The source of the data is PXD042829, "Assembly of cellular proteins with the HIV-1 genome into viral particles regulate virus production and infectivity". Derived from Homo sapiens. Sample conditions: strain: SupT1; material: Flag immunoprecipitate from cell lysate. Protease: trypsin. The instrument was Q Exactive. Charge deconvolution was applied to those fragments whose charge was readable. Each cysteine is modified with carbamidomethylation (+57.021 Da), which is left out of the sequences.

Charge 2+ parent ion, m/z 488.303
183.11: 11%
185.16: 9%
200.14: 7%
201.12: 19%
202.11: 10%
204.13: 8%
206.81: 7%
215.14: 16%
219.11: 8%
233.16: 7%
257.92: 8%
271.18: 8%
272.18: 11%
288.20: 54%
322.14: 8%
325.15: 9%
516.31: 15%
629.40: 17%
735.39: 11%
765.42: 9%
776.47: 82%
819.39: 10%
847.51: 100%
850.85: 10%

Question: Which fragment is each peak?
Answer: 288.20 (y2 +LR), 516.31 (y4 +VE), 629.40 (y5 +I), 776.47 (y6 +F), 847.51 (y7 +A), 200.14 (b2 +KA), 271.18 (y2-NH3), 183.11 (b2-NH3), 219.11 (internal-AF)

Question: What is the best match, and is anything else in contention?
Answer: KAFIVELR [confident]

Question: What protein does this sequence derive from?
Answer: Mitogen-activated protein kinase kinase kinase 7 (MAP3K7, O43318), residues 72 to 79.

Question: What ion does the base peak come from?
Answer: The peak at m/z 847.51 is assigned to y7, which represents the last 7 residues (AFIVELR), charge 1+.